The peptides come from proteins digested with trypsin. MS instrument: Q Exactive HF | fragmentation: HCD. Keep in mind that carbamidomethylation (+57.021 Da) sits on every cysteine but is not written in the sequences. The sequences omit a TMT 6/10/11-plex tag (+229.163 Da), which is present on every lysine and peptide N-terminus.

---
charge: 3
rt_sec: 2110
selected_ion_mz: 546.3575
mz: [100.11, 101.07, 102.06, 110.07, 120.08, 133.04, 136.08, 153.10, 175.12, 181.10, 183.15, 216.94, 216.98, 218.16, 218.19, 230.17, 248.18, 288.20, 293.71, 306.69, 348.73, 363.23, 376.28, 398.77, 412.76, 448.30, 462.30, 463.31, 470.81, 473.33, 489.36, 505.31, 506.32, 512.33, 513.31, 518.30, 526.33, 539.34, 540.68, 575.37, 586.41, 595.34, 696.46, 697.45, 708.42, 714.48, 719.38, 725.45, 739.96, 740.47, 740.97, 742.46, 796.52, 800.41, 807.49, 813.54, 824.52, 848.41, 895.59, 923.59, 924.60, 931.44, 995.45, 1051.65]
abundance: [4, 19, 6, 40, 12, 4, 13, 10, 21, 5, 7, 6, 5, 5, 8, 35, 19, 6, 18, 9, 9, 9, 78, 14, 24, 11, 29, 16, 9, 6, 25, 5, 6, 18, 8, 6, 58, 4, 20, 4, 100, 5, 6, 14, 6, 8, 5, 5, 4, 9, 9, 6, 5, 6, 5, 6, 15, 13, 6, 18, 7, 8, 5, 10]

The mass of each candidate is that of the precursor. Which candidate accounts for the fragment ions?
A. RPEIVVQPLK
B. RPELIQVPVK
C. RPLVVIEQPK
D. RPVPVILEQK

RPEIVVQPLK, listed as A. Count of matched b and y ions: 14 for A, 4 for B, 2 for C and 1 for D.

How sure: 99%
Peak annotations: 376.28 y1, 489.36 y2, 586.41 y3, 293.71 y3++, 813.54 y5, 306.69 b3++, 725.45 b4, 363.23 b4++, 824.52 b5, 412.76 b5++, 923.59 b6, 462.30 b6++, 1051.65 b7, 526.33 b7++, 696.46 y4-H2O, 796.52 y5-NH3, 895.59 y6-NH3, 595.34 b3-NH3, 708.42 b4-NH3, 807.49 b5-NH3, 697.45 a4, 540.68 precursor-NH3+++, 101.07 Imm-Q, 102.06 Imm-E, 230.17 tag ion